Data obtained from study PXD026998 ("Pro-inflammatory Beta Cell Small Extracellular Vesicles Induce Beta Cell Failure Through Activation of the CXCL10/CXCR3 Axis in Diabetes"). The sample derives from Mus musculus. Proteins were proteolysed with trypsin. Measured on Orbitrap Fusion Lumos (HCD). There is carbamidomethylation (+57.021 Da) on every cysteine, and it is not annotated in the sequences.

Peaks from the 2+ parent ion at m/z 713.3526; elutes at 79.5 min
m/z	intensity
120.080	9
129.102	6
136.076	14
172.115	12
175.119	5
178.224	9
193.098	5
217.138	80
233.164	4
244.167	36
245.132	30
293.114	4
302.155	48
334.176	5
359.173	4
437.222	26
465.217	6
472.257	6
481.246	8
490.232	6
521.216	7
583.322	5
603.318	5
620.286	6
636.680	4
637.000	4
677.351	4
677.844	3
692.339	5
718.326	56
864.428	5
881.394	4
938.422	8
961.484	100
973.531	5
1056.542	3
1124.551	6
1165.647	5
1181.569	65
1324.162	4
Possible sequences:
1) MIGYPNFIMDPK (firm)
PTMs: none
Calculated mass: 1424.6832 Da
Matched intensity: 83%
Cleavages seen: 7 of 11
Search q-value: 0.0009
Source protein: Endothelin-converting enzyme 1 (Ece1, Q4PZA2)
Location: 502-513
Specificity: one end was not made by the enzyme
Marked peaks: 120.080 (immonium F), 129.102 (y1-H2O), 136.076 (immonium Y), 217.138 (a2), 244.167 (y2), 245.132 (b2), 302.155 (b3), 334.176 (internal IGY), 359.173 (internal PNF), 437.222 (a4), 465.217 (b4), 472.257 (internal PNFI), 481.246 (y8++), 490.232 (y4), 603.318 (y5), 718.326 (internal PNFIMD), 864.428 (y7), 961.484 (y8), 1124.551 (y9), 1181.569 (y10)